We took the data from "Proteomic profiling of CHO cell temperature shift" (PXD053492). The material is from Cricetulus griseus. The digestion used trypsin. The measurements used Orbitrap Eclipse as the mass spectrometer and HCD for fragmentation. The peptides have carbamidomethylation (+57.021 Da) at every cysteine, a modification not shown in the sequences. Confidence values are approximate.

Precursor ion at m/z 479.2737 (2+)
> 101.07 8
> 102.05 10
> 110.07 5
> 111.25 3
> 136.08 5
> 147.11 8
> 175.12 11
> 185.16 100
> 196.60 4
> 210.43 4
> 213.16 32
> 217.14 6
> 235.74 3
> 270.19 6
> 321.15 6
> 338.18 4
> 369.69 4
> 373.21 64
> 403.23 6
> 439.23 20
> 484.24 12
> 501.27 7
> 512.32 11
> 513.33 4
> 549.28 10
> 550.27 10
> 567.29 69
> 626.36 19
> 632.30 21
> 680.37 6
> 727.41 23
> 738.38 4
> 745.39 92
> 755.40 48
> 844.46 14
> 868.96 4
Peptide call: LVLMQPEK (confidence 99%)
Monoisotopic mass: 956.5365 Da
Mass error: -3.8 ppm
Explained intensity: 55%
Bond coverage: 6 of 7
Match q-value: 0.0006
Precursor neutral mass: 956.533 Da
Order taken from the database: P6-E7
What each peak is:
> 101.07 8 "imm. Q"
> 102.05 10 "imm. E"
> 110.07 5 "n/a"
> 111.25 3 "n/a"
> 136.08 5 "n/a"
> 147.11 8 "y1"
> 175.12 11 "n/a"
> 185.16 100 "a2"
> 196.60 4 "n/a"
> 210.43 4 "n/a"
> 213.16 32 "b2"
> 217.14 6 "n/a"
> 235.74 3 "n/a"
> 270.19 6 "n/a"
> 321.15 6 "n/a"
> 338.18 4 "n/a"
> 369.69 4 "n/a"
> 373.21 64 "y3"
> 403.23 6 "n/a"
> 439.23 20 "n/a"
> 484.24 12 "y4-17"
> 501.27 7 "y4"
> 512.32 11 "n/a"
> 513.33 4 "n/a"
> 549.28 10 "n/a"
> 550.27 10 "n/a"
> 567.29 69 "n/a"
> 626.36 19 "n/a"
> 632.30 21 "y5"
> 680.37 6 "n/a"
> 727.41 23 "n/a"
> 738.38 4 "n/a"
> 745.39 92 "y6"
> 755.40 48 "n/a"
> 844.46 14 "y7"
> 868.96 4 "n/a"